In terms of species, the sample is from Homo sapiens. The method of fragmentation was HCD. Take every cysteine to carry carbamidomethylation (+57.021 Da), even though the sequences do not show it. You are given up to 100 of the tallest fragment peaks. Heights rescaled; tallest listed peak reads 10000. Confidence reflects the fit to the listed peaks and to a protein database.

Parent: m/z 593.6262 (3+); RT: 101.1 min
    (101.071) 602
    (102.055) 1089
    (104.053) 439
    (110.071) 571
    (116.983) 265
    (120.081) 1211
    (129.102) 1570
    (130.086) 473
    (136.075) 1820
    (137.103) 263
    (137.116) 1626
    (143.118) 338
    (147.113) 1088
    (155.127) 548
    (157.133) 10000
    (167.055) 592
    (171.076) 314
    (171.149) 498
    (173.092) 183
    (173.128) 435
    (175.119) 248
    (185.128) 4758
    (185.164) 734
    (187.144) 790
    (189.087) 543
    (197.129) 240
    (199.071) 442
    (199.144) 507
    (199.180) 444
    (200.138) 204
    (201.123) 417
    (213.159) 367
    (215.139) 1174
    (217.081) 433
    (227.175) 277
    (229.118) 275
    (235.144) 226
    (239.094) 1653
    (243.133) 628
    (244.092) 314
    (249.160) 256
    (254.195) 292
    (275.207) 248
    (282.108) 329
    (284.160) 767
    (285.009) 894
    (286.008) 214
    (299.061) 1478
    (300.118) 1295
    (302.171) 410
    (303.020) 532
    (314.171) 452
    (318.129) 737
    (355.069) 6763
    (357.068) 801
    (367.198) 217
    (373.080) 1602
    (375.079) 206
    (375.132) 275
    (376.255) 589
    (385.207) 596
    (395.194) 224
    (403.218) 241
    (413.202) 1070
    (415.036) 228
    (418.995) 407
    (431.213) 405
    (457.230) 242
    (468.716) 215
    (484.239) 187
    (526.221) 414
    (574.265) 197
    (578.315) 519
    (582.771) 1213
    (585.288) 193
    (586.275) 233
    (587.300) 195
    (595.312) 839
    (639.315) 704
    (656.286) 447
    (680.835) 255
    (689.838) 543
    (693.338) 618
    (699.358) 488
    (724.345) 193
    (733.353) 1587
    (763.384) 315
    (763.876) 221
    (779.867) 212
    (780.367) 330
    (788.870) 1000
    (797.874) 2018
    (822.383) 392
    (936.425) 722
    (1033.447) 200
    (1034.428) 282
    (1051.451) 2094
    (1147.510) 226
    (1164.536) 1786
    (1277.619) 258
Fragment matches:
147.113,y1 +K
275.207,y2 +K
376.255,y3 +T
578.315,y5 +SD
693.338,y6 +D
822.383,y7 +E
936.425,y8 +N
468.716,y8^2
1051.451,y9 +D
1164.536,y10 +L
582.771,y10^2
1277.619,y11 +I
639.315,y11^2
689.838,y12^2 +T
733.353,y13^2 +S
797.874,y14^2 +E
185.128,b2 +AL
314.171,b3 +E
129.102,y1-18
130.086,y1-17
1033.447,y9-18
1034.428,y9-17
1147.510,y10-17
680.835,y12-18^2
724.345,y13-18^2
788.870,y14-18^2
484.239,b5-18
157.133,a2
171.076,internal-ST-18
187.144,internal-TI-28
189.087,internal-ST
197.129,internal-TI-18
199.071,internal-ES-18
199.180,internal-IL-28
201.123,internal-LD-28
215.139,internal-TI
217.081,internal-ES
227.175,internal-IL
229.118,internal-LD
243.133,internal-LE
244.092,internal-NE
284.160,internal-STI-18
300.118,internal-EST-18
302.171,internal-STI
318.129,internal-EST
431.213,internal-LEST
102.055,immonium E
Ranked matches:
* ALESTILDNEDSDTKK | 99%
Modified residues: none
Formula: C73H123N19O32
Calculated monoisotopic mass: 1777.8582 Da
Intensity explained: 57%
Backbone bonds with an ion: 13 of 15
Taxon: Homo sapiens
Measured neutral mass: 1777.857 Da